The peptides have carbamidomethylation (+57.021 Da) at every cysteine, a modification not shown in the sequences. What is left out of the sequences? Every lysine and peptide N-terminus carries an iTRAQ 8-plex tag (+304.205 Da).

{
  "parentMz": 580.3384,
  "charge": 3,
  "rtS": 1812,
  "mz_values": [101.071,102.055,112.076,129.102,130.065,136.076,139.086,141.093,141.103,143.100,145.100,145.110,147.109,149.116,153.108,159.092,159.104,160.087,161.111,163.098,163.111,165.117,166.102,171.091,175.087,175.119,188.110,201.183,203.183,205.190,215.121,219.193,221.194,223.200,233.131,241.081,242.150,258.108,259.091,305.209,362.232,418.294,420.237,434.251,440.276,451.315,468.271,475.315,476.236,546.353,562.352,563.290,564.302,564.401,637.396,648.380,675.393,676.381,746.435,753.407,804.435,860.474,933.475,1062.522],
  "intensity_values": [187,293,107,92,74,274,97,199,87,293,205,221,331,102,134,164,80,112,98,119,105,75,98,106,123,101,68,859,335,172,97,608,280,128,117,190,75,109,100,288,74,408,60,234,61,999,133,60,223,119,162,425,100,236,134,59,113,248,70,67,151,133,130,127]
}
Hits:
* EELQEELLK, 0.99
Modifications: only the fixed ones
Molecular formula: C63[13C]14H131N17[15N]2O25
Measured neutral mass: 1737.993 Da
Fragment assignments:
* 101.071 = imm. Q
* 102.055 = imm. E
* 305.209 = cleaved tag
* 434.251 = b1
* 451.315 = y1
* 563.290 = b2
* 564.401 = y2
* 648.380 = a3
* 676.381 = b3
* 804.435 = b4
* 933.475 = b5
* 1062.522 = b6

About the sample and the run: The sample derives from Microcystis aeruginosa. Conditions of this sample: strain: FACHB-905; material: cells; medium: BG-11 with varied phosphorus; time: 7 days; mixed conditions: phosphorus 5.4 mg/L (2 replicates), 0.054 mg/L (3 replicates), 0 mg/L (3 replicates); fraction: SCX fraction 7. The peptides come from proteins digested with trypsin. The peptide ions were fragmented by HCD; the mass spectrometer was Q Exactive HF.